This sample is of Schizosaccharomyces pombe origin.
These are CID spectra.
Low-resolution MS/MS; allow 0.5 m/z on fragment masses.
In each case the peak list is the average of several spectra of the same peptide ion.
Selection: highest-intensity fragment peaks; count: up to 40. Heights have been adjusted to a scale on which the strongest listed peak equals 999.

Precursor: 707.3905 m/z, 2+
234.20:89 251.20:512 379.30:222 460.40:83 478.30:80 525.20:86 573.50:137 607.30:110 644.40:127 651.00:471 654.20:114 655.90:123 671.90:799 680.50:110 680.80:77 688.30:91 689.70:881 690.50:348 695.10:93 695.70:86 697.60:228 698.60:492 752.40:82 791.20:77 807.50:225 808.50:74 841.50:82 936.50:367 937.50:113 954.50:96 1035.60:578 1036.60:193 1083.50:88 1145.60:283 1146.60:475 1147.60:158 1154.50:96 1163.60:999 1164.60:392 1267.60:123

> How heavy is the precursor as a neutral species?
That works out to 1412.766 Da: (m/z − 1.00728) × 2.

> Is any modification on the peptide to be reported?
None to report.

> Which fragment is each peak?
251.20 = b2 | 379.30 = b3 | 460.40 = y4 or b4-H2O | 478.30 = b4 | 573.50 = y5 or y10-H2O²⁺ | 607.30 = b5 | 644.40 = y6 | 651.00 = y11²⁺ | 698.60 = prec-H2O²⁺ | 752.40 = b6-H2O | 807.50 = y7 | 808.50 = y7 isotope | 841.50 = b7 | 936.50 = y8 | 954.50 = b8 | 1035.60 = y9 | 1036.60 = y9 isotope | 1083.50 = b9 | 1145.60 = y10-H2O | 1146.60 = y10-NH3 | 1147.60 = y10-NH3 isotope | 1154.50 = b10 | 1163.60 = y10 | 1164.60 = y10 isotope | 1267.60 = b11

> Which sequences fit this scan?
LHQVEYALEAIK
Estimated probability: 99%

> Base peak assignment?
Ion y10 is the peak at m/z 1163.60: the last 10 residues (QVEYALEAIK), charge 1+.

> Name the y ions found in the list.
y6, y7, y8, y9, y10 and y11.

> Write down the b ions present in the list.
b2, b3, b4, b5, b7, b8, b9, b10 and b11.

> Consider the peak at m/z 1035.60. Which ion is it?
Ion: y9. m/z: 1035.60. Corresponds to the last 9 residues (VEYALEAIK), charge 1+.